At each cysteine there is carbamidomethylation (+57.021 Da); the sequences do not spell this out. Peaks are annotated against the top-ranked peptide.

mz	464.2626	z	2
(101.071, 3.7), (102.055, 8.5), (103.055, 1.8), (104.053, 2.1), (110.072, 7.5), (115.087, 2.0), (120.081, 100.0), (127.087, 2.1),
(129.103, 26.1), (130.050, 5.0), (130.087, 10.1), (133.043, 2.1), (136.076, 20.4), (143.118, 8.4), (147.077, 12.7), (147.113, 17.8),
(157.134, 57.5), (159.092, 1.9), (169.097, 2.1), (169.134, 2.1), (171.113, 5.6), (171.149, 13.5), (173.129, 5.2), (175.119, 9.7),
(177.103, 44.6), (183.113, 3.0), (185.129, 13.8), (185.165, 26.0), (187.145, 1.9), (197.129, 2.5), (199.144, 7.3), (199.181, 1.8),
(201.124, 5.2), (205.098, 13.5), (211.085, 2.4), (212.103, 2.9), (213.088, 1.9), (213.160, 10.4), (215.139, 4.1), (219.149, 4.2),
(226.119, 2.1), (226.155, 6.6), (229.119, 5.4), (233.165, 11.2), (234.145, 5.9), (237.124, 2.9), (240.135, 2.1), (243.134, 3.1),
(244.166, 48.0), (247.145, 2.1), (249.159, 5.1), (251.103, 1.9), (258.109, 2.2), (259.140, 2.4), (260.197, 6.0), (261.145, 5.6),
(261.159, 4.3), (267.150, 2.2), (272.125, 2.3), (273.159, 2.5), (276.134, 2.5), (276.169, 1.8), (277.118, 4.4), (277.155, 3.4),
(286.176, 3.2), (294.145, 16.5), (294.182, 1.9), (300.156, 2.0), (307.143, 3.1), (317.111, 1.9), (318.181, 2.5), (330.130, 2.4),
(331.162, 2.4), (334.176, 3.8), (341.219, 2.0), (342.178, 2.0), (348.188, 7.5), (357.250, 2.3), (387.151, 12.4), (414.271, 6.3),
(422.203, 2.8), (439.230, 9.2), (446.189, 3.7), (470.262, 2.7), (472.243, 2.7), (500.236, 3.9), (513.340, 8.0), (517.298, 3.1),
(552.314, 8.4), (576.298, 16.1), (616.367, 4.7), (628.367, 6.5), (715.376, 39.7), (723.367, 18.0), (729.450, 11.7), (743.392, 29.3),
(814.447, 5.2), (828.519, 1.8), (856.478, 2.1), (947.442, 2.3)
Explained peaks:
147.11  y(1) +K
244.17  y(2) +P
357.25  y(3) +L
414.27  y(4) +G
513.34  y(5) +V
628.37  y(6) +D
743.39  y(7) +D
856.48  y(8) +L
185.13  b(2) +AL
300.16  b(3) +D
129.10  y(1)-H2O
130.09  y(1)-NH3
226.16  y(2)-H2O
157.13  a(2)
272.13  internal-DVG
330.13  internal-DDV
387.15  internal-DDVG
Sequence: ALDDVGLPK 0.99
Calculated monoisotopic mass: 926.5073 Da
Precursor mass error: +3.6 ppm
Intensity explained: 29%
Bond coverage: 8 of 8
Measured neutral mass: 926.511 Da
Order taken from the database: none

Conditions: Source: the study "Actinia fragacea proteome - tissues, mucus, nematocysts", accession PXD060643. Species sampled: Actinia fragacea. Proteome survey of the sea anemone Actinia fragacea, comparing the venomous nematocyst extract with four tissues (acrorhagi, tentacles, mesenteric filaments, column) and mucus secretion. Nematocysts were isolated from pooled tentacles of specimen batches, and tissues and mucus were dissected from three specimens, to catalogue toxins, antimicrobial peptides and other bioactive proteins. Experimental condition: extract: SDT buffer protein extract, trypsin digest. Proteolytic enzyme: trypsin. How were the spectra acquired? On Q Exactive HF, using HCD.